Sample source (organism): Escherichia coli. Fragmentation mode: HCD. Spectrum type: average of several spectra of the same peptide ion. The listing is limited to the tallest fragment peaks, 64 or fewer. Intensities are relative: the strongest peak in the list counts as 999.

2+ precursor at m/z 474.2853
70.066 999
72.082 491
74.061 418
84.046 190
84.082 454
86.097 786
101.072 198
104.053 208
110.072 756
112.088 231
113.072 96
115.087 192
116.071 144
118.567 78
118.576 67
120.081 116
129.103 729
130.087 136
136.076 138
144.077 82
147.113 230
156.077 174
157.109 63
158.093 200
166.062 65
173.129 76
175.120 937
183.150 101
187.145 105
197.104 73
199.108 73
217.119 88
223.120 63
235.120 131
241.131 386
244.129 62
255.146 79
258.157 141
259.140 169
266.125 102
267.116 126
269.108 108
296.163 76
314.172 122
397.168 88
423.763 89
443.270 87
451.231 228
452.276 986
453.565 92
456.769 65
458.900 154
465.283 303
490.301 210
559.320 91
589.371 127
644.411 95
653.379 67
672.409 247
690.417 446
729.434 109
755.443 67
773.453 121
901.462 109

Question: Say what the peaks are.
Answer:
175.120 → y1
86.097 → immonium L/I
72.082 → immonium V
690.417 → y6
74.061 → a1
241.131 → b2-NH3
465.283 → prec-H2O++
672.409 → b6
112.088 → immonium R-NH3
490.301 → y4
158.093 → y1-NH3
259.140 → y2-NH3
258.157 → b2
589.371 → y5
773.453 → b7
644.411 → a6
559.320 → b5
423.763 → y7++
755.443 → b7-H2O
157.109 → y1-H2O

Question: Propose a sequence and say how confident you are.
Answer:
1. TRTVTLTR 99%

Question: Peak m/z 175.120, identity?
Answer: Peak at m/z 175.120, assigned y1: the last residue (R), charge 1+.

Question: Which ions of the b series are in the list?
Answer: b2, b5, b6 and b7.

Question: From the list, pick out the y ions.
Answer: y1, y4, y5, y6 and y7.